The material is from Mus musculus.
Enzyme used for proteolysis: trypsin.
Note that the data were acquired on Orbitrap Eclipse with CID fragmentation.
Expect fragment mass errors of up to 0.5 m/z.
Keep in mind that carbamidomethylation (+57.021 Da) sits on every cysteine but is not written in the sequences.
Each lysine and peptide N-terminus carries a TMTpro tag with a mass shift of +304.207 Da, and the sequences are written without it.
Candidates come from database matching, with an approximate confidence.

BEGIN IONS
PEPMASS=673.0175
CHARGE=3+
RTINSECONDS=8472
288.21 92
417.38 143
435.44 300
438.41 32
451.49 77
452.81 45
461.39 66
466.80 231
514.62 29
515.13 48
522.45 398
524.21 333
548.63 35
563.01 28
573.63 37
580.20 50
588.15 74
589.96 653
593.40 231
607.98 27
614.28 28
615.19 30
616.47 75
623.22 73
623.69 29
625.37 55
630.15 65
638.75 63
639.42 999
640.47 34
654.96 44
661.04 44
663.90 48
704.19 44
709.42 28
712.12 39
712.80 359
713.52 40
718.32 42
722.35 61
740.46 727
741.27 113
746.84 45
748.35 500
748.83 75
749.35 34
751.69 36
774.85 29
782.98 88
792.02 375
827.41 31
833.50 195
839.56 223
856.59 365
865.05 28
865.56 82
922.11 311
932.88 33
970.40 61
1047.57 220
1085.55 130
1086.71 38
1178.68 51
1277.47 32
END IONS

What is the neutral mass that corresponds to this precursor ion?
2016.031 Da, which is the difference m/z − 1.00728 multiplied by 3.

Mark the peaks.
639.42 -> b9²⁺ | 740.46 -> y6 | 589.96 -> b8²⁺ | 748.35 -> b11²⁺ | 522.45 -> y4 | 792.02 -> b12²⁺ | 856.59 -> b13-H2O²⁺ | 712.80 -> b10²⁺ | 524.21 -> b7²⁺ | 922.11 -> b14²⁺ | 435.44 -> y3 | 593.40 -> y5 | 466.80 -> b6²⁺ | 839.56 -> y7 | 1047.57 -> b7 | 833.50 -> b5 | 417.38 -> y3-H2O or b5²⁺ | 1085.55 -> y9 | 741.27 -> y6 13C | 288.21 -> y2 | 782.98 -> b12-H2O²⁺ | 865.56 -> b13²⁺ | 461.39 -> b2 | 1178.68 -> b8 | 1086.71 -> y9 13C

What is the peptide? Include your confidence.
GVEQDVDMVFASFIR
Assignment confidence: very strong

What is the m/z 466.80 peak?
m/z: 466.80 | Ion: b6²⁺ | Description: the first 6 residues (GVEQDV), charge 2+